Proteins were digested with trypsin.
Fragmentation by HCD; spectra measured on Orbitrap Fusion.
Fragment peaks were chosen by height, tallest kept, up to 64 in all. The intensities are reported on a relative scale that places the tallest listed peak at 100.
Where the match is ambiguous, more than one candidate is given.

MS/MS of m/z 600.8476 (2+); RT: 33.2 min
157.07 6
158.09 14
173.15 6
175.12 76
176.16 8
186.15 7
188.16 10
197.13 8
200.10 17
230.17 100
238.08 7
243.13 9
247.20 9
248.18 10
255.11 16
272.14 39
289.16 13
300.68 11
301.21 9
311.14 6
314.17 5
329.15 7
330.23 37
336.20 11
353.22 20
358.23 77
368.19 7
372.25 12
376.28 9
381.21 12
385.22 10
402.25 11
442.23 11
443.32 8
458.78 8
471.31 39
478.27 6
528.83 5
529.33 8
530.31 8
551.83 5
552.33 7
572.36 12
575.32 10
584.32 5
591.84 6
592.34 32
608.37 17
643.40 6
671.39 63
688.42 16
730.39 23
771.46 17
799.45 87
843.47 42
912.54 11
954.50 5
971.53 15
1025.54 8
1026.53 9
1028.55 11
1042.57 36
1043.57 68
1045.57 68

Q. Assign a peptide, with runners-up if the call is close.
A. (tmt)-QLEAQINR (high, 99%)

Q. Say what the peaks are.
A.
175.12	y1
289.16	y2
402.25	y3
530.31	y4
730.39	y6
843.47	y7
358.23	b1
471.31	b2
671.39	b4
799.45	b5
912.54	b6
158.09	y1-NH3
272.14	y2-NH3
385.22	y3-NH3
584.32	y5-NH3
330.23	a1
443.32	a2
572.36	a3
643.40	a4
771.46	a5
591.84	prec-H2O++
592.34	prec-NH3++
200.10	internal AQ
243.13	internal LE
311.14	internal EAQ-H2O
314.17	internal LEA
329.15	internal EAQ
442.23	internal LEAQ
230.17	tag ion

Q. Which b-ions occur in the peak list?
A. b1, b2, b4, b5 and b6.

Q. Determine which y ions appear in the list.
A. y1, y2, y3, y4, y6 and y7.

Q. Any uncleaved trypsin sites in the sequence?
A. The peptide contains none.